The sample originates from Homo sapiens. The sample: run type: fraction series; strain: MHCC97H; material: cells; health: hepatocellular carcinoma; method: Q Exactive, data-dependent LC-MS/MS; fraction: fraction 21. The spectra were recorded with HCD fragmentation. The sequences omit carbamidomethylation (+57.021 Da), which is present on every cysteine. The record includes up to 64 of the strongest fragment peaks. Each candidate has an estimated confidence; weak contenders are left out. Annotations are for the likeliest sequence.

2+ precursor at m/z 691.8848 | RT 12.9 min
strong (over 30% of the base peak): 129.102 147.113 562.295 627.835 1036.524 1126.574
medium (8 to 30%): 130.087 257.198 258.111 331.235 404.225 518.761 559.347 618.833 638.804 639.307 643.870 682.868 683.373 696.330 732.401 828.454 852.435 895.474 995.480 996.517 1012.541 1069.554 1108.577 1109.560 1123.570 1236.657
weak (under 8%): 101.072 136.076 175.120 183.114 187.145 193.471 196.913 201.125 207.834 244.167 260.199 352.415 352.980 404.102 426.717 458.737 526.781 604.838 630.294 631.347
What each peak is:
y1-H2O: 129.10
y1-NH3: 130.09
y1: 147.11
b2: 257.20
y2: 260.20
y3: 331.24
b11++: 526.78
y5: 559.35
b12++: 562.30
b13++: 618.83
y13++: 627.84
prec-H2O++: 682.87
prec-NH3++: 683.37
y8: 828.45
y10: 1012.54
y11: 1069.55
y12-H2O: 1108.58
y12-NH3: 1109.56
b12: 1123.57
y12: 1126.57
b13: 1236.66
Best candidate: KKGGPSPGDVEAIK
Confidence in the match: high
Lower-ranked matches: none close
Modified residues: none
Mass error: -1.1 ppm
Backbone bonds with an ion: 9 of 13
Protein: U2 small nuclear ribonucleoprotein A' (SNRPA1, P09661)
Location: 192-205
Taxon: Homo sapiens